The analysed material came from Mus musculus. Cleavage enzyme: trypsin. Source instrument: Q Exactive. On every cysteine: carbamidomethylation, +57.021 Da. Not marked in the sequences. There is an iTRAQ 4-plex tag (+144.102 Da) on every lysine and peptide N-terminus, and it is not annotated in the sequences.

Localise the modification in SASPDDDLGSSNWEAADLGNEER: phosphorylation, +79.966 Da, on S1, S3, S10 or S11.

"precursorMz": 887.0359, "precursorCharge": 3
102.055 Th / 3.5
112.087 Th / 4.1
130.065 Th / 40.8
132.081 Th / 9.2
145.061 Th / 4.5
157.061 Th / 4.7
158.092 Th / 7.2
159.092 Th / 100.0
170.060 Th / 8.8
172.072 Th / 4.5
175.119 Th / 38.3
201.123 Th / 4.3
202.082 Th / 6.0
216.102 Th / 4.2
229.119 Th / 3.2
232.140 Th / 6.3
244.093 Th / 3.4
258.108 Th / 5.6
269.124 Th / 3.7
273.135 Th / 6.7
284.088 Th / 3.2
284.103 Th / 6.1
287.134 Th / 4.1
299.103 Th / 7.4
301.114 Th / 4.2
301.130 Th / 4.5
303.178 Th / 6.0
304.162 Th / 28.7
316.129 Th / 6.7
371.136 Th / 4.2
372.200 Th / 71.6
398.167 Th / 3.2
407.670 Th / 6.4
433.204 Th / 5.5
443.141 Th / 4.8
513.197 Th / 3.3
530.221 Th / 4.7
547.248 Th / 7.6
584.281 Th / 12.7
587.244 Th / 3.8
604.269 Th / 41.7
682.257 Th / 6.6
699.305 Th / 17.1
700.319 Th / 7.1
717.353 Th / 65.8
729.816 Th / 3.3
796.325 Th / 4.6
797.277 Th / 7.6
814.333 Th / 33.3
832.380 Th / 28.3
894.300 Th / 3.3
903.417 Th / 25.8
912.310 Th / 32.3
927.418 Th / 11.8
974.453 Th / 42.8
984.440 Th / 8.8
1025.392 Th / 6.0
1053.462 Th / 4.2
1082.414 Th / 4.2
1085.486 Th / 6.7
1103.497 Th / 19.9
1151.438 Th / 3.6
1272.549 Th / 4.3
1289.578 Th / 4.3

What is seen for b1+ at 232.140 and b2+ at 303.178 fits S3 and does not fit S1. The fragment evidence, b5+ at 682.257, b6+ at 797.277 and b7+ at 912.310, agrees with S3 but not with S10. Take b5+ at 682.257, b6+ at 797.277 and b7+ at 912.310: this evidence fits S3 and not S11. The modified residue is S3: SAS[Phospho]PDDDLGSSNWEAADLGNEER.

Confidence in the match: confident
Peaks accounted for: {"imm E": 102.06, "imm R-NH3": 112.09, "internal-GS": 145.06, "y1-NH3+": 158.09, "imm W": 159.09, "internal-GN": 172.07, "y1+": 175.12, "internal-DL-CO": 201.12, "internal-SN": 202.08, "internal-DL": 229.12, "b1+": 232.14, "internal-NE": 244.09, "internal-AAD": 258.11, "internal-NW-CO": 273.14, "y2-NH3+": 287.13, "internal-GNE": 301.11, "internal-NW": 301.13, "b2+": 303.18, "y2+": 304.16, "internal-WE": 316.13, "b3-H3PO4+": 372.20, "y3+": 433.20, "internal-PDDD": 443.14, "y4-NH3+": 530.22, "y4+": 547.25, "b5-H3PO4+": 584.28, "y5-NH3+": 587.24, "y5+": 604.27, "b5+": 682.26, "b6-H3PO4+": 699.31, "y6+": 717.35, "b6+": 797.28, "b7-H3PO4+": 814.33, "y7+": 832.38, "b7-H2O+": 894.30, "y8+": 903.42, "b7+": 912.31, "b8-H3PO4+": 927.42, "y9+": 974.45, "b9-H3PO4+": 984.44, "b8+": 1025.39, "b9+": 1082.41, "y10-H2O+": 1085.49, "y10+": 1103.50, "b10-H2O+": 1151.44, "b12-H3PO4+": 1272.55, "y11+": 1289.58}